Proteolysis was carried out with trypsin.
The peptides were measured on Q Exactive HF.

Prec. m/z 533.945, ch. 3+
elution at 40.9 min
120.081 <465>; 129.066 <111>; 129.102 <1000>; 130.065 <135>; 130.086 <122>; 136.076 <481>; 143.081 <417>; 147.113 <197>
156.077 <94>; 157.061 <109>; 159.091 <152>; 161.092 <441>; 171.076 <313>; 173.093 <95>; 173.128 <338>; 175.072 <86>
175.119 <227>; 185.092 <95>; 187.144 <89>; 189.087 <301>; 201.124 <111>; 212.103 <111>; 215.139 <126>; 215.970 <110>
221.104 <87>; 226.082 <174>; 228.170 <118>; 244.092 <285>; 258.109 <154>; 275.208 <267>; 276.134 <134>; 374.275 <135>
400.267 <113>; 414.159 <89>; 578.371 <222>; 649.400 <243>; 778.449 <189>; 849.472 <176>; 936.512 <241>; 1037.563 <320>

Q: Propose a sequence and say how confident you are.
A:
1) STSSSITSAEAGFVKK, probability 99%

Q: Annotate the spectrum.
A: 147.113 is y1 +K | 275.208 is y2 +K | 374.275 is y3 +V | 578.371 is y5 +GF | 649.400 is y6 +A | 778.449 is y7 +E | 849.472 is y8 +A | 936.512 is y9 +S | 1037.563 is y10 +T | 189.087 is b2 +ST | 129.102 is y1-H2O | 130.086 is y1-NH3 | 171.076 is b2-H2O | 258.109 is b3-H2O | 161.092 is a2 | 129.066 is internal AG | 157.061 is internal SS-H2O | 173.128 is internal SI-CO | 175.072 is internal SS | 187.144 is internal IT-CO | 201.124 is internal SI | 215.139 is internal IT | 228.170 is internal VK | 276.134 is internal AGF | 120.081 is immonium F

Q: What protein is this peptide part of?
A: leucine--tRNA ligase (IFM46972_00809, A0A8H3N2U3, Aspergillus udagawae), residues 954 to 969 (not unique: other genes encoding it, 6).